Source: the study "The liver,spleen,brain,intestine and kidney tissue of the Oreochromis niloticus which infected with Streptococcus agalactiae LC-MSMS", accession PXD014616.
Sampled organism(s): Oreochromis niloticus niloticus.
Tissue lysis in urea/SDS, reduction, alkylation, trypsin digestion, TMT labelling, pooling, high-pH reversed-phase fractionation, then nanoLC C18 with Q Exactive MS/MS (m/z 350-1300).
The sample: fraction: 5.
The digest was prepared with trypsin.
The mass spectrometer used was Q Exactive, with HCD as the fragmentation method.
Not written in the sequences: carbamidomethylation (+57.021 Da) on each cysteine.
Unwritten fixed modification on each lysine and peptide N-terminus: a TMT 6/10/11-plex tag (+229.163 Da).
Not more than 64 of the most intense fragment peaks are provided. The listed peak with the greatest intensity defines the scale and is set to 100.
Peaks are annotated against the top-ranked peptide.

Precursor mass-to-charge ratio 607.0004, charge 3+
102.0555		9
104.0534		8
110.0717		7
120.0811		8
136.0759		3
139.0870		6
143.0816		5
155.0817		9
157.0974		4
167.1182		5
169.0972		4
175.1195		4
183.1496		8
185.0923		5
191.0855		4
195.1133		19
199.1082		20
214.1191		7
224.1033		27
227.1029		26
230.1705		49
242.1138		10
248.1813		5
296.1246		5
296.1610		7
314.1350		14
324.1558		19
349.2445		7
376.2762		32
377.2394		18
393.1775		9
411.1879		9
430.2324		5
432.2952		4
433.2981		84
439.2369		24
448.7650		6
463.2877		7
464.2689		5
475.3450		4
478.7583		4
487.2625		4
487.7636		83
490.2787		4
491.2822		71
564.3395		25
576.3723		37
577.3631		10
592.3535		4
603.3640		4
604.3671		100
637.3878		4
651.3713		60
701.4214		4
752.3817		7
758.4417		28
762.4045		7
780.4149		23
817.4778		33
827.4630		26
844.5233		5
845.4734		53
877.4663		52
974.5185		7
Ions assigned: 376.2762 is y1; 433.2981 is y2; 564.3395 is y3; 651.3713 is y4; 780.4149 is y5; 877.4663 is y6; 439.2369 is y6²⁺; 974.5185 is y7; 487.7636 is y7²⁺; 377.2394 is b1; 491.2822 is b2; 604.3671 is b3; 701.4214 is b4; 758.4417 is b5; 845.4734 is b6; 762.4045 is y5-H2O; 430.2324 is y6-H2O²⁺; 478.7583 is y7-H2O²⁺; 827.4630 is b6-H2O; 349.2445 is a1; 463.2877 is a2; 576.3723 is a3; 817.4778 is a6; 155.0817 is internal-PG; 157.0974 is internal-SP-CO; 167.1182 is internal-PP-CO; 185.0923 is internal-SP; 195.1133 is internal-PP; 199.1082 is internal-PE-CO; 224.1033 is internal-PGS-H2O; 227.1029 is internal-PE; 242.1138 is internal-PGS; 296.1246 is internal-PES-H2O; 314.1350 is internal-PES; 324.1558 is internal-PPE; 411.1879 is internal-SPPE; 102.0555 is imm E; 104.0534 is imm M; 120.0811 is imm F; 230.1705 is tag ion
Candidate: FNLPGSPPESMGK [0.99]
Mods: only the fixed ones
Theoretical neutral mass: 1817.9752 Da
Matched intensity: 89%
Bond coverage: 12 of 12
From protein: Rab GDP dissociation inhibitor (GDI2, A0A669DZS6)
Protein's organism: Oreochromis niloticus